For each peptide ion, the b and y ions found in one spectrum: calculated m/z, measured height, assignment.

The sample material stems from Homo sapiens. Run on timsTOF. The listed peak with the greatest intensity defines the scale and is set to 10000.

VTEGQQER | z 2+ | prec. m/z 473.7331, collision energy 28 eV
304.162:1648 [y2]
432.220:2842 [y3]
560.279:1648 [y4]
617.300:7329 [y5]
746.343:10000 [y6]
847.390:5483 [y7]

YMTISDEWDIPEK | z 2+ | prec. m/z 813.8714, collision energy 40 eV
295.111:6450 [b2]
373.208:5645 [y3]
396.159:5483 [b3]
486.292:10000 [y4]
509.243:7178 [b4]
596.275:5483 [b5]
601.319:4597 [y5]
787.398:5889 [y6]
840.344:1936 [b7]
916.441:806 [y7]
1026.424:3225 [b8]
1031.468:7417 [y8]
1118.500:4194 [y9]
1141.451:5244 [b9]
1231.584:2097 [y10]
1332.632:3792 [y11]

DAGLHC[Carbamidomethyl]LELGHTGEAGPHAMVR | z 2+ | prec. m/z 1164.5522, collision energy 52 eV
654.266:10000 [b6]
710.377:7500 [y6]
767.350:10000 [b7]
767.398:8154 [y7]
838.435:2717 [y8]
896.393:4021 [b8]
1009.477:5542 [b9]
1125.547:2174 [y11]
1203.557:2065 [b11]
1319.627:3044 [y13]

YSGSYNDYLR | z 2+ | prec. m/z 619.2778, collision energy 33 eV
251.103:2686 [b2]
288.203:2365 [y2]
308.124:1404 [b3]
395.156:4360 [b4]
451.266:4927 [y3]
558.219:493 [b5]
566.293:2808 [y4]
672.262:2783 [b6]
680.336:8770 [y5]
787.289:1576 [b7]
843.400:5962 [y6]
930.432:5195 [y7]
950.353:911 [b8]
987.453:10000 [y8]
1074.485:9385 [y9]

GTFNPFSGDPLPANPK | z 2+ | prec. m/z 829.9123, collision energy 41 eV
420.188:6211 [b4]
517.241:9092 [b5]
526.298:6895 [y5]
736.435:10000 [y7]
851.462:1970 [y8]
908.484:5078 [y9]
995.516:2046 [y10]
1020.442:2046 [b10]
1133.526:3030 [b11]
1239.637:6895 [y12]

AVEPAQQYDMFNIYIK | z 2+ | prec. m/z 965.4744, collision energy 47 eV
423.260:5308 [y3]
468.245:10000 [b5]
536.344:9751 [y4]
596.304:6172 [b6]
650.387:1235 [y5]
724.362:2346 [b7]
797.456:7036 [y6]
887.426:3086 [b8]
928.496:6421 [y7]
1043.523:1482 [y8]
1334.645:3086 [y10]
1462.703:2715 [y11]

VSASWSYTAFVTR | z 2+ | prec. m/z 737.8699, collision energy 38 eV
258.145:5566 [b3]
375.235:4695 [y3]
522.303:10000 [y4]
593.341:6694 [y5]
694.388:5044 [y6]
857.452:9912 [y7]
944.484:4348 [y8]
953.436:6782 [b9]
1130.563:6870 [y9]
1288.632:6172 [y11]
1375.664:4521 [y12]

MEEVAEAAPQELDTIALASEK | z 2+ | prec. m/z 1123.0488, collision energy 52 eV
489.201:5425 [b4]
618.346:6270 [y6]
689.281:763 [b6]
760.318:10000 [b7]
831.355:3474 [b8]
947.504:5254 [y9]
1189.631:2457 [y11]
1298.593:3813 [b12]
1317.690:1864 [y12]
1414.742:4915 [y13]
1485.780:7881 [y14]

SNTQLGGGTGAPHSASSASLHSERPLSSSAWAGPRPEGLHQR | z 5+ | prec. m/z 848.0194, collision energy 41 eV
303.130:2321 [b3]
431.188:10000 [b4]
544.273:8638 [b5]
573.810:8882 [y10^2]
816.385:3120 [b9]

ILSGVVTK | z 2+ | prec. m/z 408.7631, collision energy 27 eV
227.175:2815 [b2]
248.160:2900 [y2]
347.229:4675 [y3]
446.297:3074 [y4]
590.351:10000 [y6]
703.435:4590 [y7]

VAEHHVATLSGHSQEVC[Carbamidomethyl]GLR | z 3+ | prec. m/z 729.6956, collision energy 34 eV
345.224:5181 [y3]
479.759:10000 [b9^2]
505.255:4233 [y4]
574.273:4963 [b5]
604.324:5840 [y5]
615.288:5986 [y11^2]
663.831:7080 [b13^2]
671.830:5620 [y12^2]
673.342:3577 [b6]
722.354:5474 [y13^2]
727.860:5034 [b14^2]
733.366:3066 [y6]
757.873:8101 [y14^2]
792.382:6279 [b15^2]
807.407:7007 [y15^2]
875.936:3284 [y16^2]
944.466:3796 [y17^2]
948.457:5327 [y8]
950.442:4600 [b18^2]
1045.542:2627 [b10]
1085.516:3066 [y9]
1102.564:4453 [b11]

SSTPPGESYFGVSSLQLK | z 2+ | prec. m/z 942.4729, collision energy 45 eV
260.197:5332 [y2]
276.119:5532 [b3]
373.172:6802 [b4]
388.255:4399 [y3]
470.225:4133 [b5]
501.340:3267 [y4]
588.372:4268 [y5]
656.289:6401 [b7]
675.404:7065 [y6]
743.321:5132 [b8]
774.472:4199 [y7]
831.493:5200 [y8]
906.384:4534 [b9]
978.562:4866 [y9]
1053.452:600 [b10]
1110.474:3066 [b11]
1141.625:1600 [y10]
1228.657:10000 [y11]
1357.700:1801 [y12]

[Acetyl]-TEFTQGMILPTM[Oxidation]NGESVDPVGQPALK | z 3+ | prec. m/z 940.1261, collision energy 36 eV
405.248:8604 [y8^2]
428.287:4043 [y4]
462.761:10000 [y9^2]
555.811:8750 [y11^2]
556.345:5146 [y5]
613.367:7427 [y6]
620.333:8384 [y12^2]
712.435:3381 [y7]
809.488:5146 [y8]
878.433:6914 [y17^2]
924.515:4485 [y9]
1023.583:1985 [y10]
1110.615:956 [y11]

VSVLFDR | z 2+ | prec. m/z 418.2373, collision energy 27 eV
286.176:4250 [b3]
437.214:5835 [y3]
550.298:7583 [y4]
649.367:10000 [y5]
736.399:4583 [y6]